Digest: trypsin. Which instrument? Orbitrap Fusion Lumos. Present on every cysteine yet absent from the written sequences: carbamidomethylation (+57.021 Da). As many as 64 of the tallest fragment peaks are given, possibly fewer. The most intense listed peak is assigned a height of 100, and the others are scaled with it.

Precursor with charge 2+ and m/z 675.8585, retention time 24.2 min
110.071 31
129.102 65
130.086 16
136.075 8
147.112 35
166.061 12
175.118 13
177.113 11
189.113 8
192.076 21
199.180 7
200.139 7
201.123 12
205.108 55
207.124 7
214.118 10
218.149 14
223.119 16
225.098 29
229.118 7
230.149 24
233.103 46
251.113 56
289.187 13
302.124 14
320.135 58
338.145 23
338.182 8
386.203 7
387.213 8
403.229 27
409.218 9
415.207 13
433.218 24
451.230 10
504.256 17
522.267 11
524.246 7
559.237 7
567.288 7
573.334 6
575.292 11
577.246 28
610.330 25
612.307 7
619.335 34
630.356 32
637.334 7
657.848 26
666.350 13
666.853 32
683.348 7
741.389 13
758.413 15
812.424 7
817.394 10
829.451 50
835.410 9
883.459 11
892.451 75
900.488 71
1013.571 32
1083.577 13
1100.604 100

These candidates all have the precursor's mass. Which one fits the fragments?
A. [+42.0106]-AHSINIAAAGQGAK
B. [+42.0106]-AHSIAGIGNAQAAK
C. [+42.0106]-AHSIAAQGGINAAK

The peptide is [+42.0106]-AHSIAAQGGINAAK (C). Matched ions (b and y): 11 for A, 13 for B and 18 for C.

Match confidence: probable, 90%
Annotated peaks: y_1 = 147.112 | y_2 = 218.149 | y_3 = 289.187 | y_4 = 403.229 | y_6 = 573.334 | y_7 = 630.356 | y_8 = 758.413 | y_9 = 829.451 | y_10 = 900.488 | y_11 = 1013.571 | y_12 = 1100.604 | y_13(2+) = 619.335 | b_2 = 251.113 | b_3 = 338.145 | b_4 = 451.230 | b_5 = 522.267 | b_9 = 835.410 | b_12(2+) = 567.288 | y_1-H2O = 129.102 | y_1-NH3 = 130.086 | y_2-H2O = 200.139 | y_2-NH3 = 201.123 | y_4-NH3 = 386.203 | y_8-NH3 = 741.389 | y_9-NH3 = 812.424 | y_10-NH3 = 883.459 | y_12-NH3 = 1083.577 | y_13-H2O(2+) = 610.330 | b_2-H2O = 233.103 | b_3-H2O = 320.135 | b_4-H2O = 433.218 | b_5-H2O = 504.256 | b_6-H2O = 575.292 | b_9-H2O = 817.394 | a_2 = 223.119 | parent-H2O(2+) = 666.853 | internal-HS = 225.098 | internal-HSI = 338.182 | internal-HSIA = 409.218 | immonium H = 110.071